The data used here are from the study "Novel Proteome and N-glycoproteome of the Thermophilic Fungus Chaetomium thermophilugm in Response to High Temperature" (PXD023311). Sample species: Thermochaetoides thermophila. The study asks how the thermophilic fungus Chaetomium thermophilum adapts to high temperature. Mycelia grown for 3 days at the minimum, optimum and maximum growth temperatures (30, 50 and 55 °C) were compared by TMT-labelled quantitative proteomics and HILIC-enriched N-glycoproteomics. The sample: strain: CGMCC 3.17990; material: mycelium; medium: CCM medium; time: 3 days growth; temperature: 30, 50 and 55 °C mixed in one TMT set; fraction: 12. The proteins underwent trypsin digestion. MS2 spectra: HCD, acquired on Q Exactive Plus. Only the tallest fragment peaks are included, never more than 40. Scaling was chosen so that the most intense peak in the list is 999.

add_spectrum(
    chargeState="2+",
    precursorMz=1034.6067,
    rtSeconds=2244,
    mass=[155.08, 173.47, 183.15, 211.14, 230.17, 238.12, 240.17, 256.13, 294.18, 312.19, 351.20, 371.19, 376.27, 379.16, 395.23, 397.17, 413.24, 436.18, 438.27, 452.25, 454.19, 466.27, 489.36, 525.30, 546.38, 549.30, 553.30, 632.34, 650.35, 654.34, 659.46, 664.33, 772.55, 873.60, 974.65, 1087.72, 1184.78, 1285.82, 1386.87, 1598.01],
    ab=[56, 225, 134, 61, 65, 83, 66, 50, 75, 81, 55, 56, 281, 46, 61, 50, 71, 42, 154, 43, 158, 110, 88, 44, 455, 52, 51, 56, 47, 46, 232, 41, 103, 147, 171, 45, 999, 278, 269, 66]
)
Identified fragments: 155.08 internal GP; 183.15 internal PI-CO; 211.14 internal PI; 230.17 cleaved tag; 238.12 internal PTG-H2O; 256.13 internal PTG; 294.18 internal PIT-H2O; 312.19 internal PIT; 376.27 y1; 397.17 b4-H2O; 413.24 internal PITT; 454.19 b5-H2O; 466.27 internal PTGPI; 489.36 y2; 546.38 y3; 659.46 y4; 664.33 b7-H2O; 772.55 y5; 873.60 y6; 974.65 y7; 1087.72 y8; 1184.78 y9; 1285.82 y10; 1386.87 y11
Putative IDs:
- [Acetyl]-SSPTGPITTPLTTLLGIK[TMT6plex] | confident
Modifications: acetylation on the N-terminus and a TMT 6/10/11-plex tag on K18 | Molecular formula: C91[13C]4H163N20[15N]O29 | Intensity explained: 79% | Backbone bonds with an ion: 11 of 17 | Protein: 2-nitropropane dioxygenase-like protein (CTHT_0066250, G0SGG5) | Species: Chaetomium thermophilum | Precursor neutral mass: 2067.199 Da | Order not shown by the fragments: S1-I7